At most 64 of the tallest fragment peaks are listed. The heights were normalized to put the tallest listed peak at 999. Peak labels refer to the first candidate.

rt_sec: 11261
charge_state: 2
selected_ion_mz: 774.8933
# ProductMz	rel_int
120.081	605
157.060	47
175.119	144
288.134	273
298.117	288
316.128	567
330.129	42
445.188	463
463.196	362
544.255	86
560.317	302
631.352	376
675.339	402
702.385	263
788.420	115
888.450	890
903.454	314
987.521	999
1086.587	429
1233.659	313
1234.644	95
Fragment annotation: 175.119 = y1 | 631.352 = y6 | 702.385 = y7 | 888.450 = y9 | 987.521 = y10 | 1086.587 = y11 | 1233.659 = y12 | 316.128 = b2 | 463.196 = b3 | 298.117 = b2-H2O | 445.188 = b3-H2O | 544.255 = b4-H2O | 288.134 = a2 | 120.081 = immonium F
Candidate: EWFVVDAAGQTLGR
ID confidence: firm, 99%
Modified residues: none; Chemical formula: C70H105N19O21; Precursor error: -0.8 ppm; Bond coverage: 7 of 13; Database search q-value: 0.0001; Protein: Large ribosomal subunit protein uL13 (rplM, Q88N97); Position in protein: 14-27; Organism: Pseudomonas putida; Precursor neutral mass: 1547.772 Da
Further peaks fit a co-eluting peptide: EAELGDDFDPSELDLDSAVQR (3+), giving 330.129 = b3 | 560.317 = y5 | 675.339 = y6 | 788.420 = y7 | 903.454 = y8

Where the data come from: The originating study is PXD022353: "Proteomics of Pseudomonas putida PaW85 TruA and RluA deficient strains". The origin of the sample is Pseudomonas putida KT2440. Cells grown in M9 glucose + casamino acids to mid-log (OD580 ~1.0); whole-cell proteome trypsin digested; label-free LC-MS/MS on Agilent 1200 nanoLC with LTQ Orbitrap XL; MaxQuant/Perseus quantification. The sample: strain: PaW85 (KT2440 isogenic); material: whole cells; genotype: rluA deletion; medium: M9 glucose + casamino acids; time: mid-log phase. Peptides were produced with trypsin as the protease. Instrument used: LTQ Orbitrap XL.